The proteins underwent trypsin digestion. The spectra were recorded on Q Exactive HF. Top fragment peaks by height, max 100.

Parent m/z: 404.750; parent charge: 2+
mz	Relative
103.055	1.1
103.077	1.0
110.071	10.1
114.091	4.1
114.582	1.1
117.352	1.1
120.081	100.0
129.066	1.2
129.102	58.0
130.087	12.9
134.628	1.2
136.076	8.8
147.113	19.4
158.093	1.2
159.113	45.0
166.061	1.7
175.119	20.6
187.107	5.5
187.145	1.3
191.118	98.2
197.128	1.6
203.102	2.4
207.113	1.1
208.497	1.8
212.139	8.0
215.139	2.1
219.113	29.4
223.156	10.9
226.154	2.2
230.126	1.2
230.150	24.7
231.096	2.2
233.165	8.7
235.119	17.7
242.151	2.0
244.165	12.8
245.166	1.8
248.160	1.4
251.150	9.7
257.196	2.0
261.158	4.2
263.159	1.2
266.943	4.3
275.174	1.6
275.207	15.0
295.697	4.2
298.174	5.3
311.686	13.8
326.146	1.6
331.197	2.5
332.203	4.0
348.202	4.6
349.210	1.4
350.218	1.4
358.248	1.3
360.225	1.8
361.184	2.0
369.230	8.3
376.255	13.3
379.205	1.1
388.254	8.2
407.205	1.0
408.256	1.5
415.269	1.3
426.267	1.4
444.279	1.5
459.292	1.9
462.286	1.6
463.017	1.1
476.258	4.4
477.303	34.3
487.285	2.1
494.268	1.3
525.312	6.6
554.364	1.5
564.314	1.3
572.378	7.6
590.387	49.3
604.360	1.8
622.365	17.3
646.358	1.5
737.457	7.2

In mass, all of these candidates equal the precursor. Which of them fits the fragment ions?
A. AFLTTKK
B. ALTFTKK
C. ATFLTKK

A = AFLTTKK. The number of matched b and y ions is 9 for A, 5 for B and 5 for C.

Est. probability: 99%
Peak identities: imm(F) 120.08 | a2 191.12 | y1-H2O 129.10 | y5 590.39 | y4 477.30 | b2 219.11 | y4-H2O²⁺ 230.15 | y1 147.11 | y2 275.21 | y3 376.26 | y1-NH3 130.09 | int FL-CO 233.17 | y6²⁺ 369.23 | y5-H2O 572.38 | y6 737.46 | y5²⁺ 295.70 | int FL 261.16 | int TTK 331.20 | int TT 203.10 | int LT 215.14 | y2-H2O 257.20 | y4-H2O 459.29 | y6-H2O²⁺ 360.23 | int LT-H2O 197.13 | int LTTK 444.28 | int LT-CO 187.15 | y3-H2O 358.25